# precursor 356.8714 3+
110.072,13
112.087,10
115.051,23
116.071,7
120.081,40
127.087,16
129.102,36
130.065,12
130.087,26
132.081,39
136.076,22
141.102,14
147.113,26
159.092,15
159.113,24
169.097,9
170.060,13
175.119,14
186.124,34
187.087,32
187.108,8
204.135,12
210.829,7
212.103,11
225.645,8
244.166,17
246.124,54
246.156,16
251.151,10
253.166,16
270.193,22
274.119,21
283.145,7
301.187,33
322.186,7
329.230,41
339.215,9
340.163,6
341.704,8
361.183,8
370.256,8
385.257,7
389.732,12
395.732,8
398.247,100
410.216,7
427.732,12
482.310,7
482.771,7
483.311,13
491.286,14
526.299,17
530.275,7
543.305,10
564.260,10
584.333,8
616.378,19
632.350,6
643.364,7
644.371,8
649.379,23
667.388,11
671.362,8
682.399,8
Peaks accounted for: 112.087 immonium R-NH3; 129.102 y1-H2O; 130.087 y1-NH3; 147.113 y1; 159.092 immonium W; 186.124 y2-H2O; 187.108 y2-NH3; 204.135 y2; 246.124 a2; 274.119 b2; 301.187 y3; 341.704 y6++; 389.732 y7-NH3++; 482.771 y8-NH3++; 491.286 y8++; 526.299 y5; 543.305 b4; 584.333 int(WIRQ); 643.364 a5; 671.362 b5; 682.399 y6
Putative IDs:
1. SWIRQPPGK (confidence 99%)
Elemental formula: C49H77N15O12
Calculated monoisotopic mass: 1067.5876 Da
Bond coverage: 8 of 8
Neutral mass: 1067.592 Da

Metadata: Species: Homo sapiens. Recorded for this sample: material: stimulated saliva; extract: LysC and trypsin digest; method: nano-LC C18 reversed phase, Q Exactive HF, top12 DDA HCD. MS/MS fragmentation: HCD.